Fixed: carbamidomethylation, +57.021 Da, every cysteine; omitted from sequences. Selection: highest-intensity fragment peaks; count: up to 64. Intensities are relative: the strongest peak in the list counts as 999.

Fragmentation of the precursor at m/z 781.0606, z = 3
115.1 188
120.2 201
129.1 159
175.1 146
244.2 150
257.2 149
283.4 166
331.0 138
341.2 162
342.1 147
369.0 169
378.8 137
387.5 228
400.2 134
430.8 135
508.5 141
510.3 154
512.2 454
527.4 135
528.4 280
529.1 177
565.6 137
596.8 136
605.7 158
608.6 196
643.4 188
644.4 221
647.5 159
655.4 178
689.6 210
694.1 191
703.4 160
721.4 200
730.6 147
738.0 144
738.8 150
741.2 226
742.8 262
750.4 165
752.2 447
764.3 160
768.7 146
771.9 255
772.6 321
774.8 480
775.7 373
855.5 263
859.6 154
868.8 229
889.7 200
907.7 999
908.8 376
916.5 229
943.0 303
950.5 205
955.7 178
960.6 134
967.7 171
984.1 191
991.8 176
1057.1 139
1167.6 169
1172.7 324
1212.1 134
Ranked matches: {"AAGGEAAPTLESNSMVVLMTHVR": "90%"}
Modified residues: none
Molecular formula: C98H165N29O33S2
Monoisotopic mass: 2340.1566 Da
Bonds covered: 10 of 22
Precursor neutral mass: 2340.160 Da
Order taken from the database: A1-G4, E5-A6, P8-L10, E11-N13, S14-V16, T20-V22
Explained peaks: a2 (115.1); y1 (175.1); b4 (257.2); y6²⁺ (378.8); b7-H2O (510.3); y4 (512.2); b7 or b12²⁺ (528.4); y5 (643.4); y13²⁺ (752.2); y7 (855.5); y16²⁺ (907.7); y17²⁺ (943.0); b11-H2O (950.5); y10 (1172.7)

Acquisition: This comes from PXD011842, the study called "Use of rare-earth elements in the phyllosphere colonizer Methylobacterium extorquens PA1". Sample from Methylorubrum extorquens PA1. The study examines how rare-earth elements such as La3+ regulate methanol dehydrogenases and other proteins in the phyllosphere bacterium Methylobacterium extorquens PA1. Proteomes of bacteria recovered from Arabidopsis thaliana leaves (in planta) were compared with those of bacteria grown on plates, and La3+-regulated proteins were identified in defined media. Enzymatic digestion was performed using trypsin. Instrument used: Orbitrap Fusion. Fragmentation used: HCD. Fragment masses are of low resolution, good to about 0.5 m/z.